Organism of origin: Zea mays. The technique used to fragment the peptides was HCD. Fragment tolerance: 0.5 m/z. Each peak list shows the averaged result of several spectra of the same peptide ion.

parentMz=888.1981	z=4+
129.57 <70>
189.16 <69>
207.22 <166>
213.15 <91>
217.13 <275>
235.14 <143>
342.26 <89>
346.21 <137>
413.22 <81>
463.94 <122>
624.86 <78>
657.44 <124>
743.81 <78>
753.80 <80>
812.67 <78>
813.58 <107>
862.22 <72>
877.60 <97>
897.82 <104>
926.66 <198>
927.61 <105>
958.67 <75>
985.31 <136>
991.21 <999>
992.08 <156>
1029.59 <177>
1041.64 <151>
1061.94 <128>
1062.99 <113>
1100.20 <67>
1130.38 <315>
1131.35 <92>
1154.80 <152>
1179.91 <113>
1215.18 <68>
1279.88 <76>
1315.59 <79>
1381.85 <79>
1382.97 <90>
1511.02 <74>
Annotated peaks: y_27+++ (991.21), y_20++ (1130.38), b_2-H2O (217.13), y_8 (926.66), y_28+++ or b_28-H2O+++ (1029.59), a_2 (207.22), y_10 (1154.80), y_9 (1041.64), b_2 (235.14), b_3-H2O (346.21), y_19++ (1061.94), y_6 (657.44), y_8++ (463.94), y_21++ (1179.91), y_7 (813.58), y_8 13C (927.61), y_16++ (897.82), y_24+++ (877.60), y_20+++ (753.80), y_24++ (1315.59), y_12 (1381.85), y_14++ (812.67), y_23++ (1279.88), y_26+++ (958.67), y_13 (1511.02), y_15++ (862.22), y_22++ (1215.18)
Candidate: FSETDPDEAEAVHNTLAVLENLLDLRPNLADK - 99%
PTMs: none | Elemental formula: C154H245N41O55 | Theoretical neutral mass: 3548.7635 Da | Intensity explained: 78%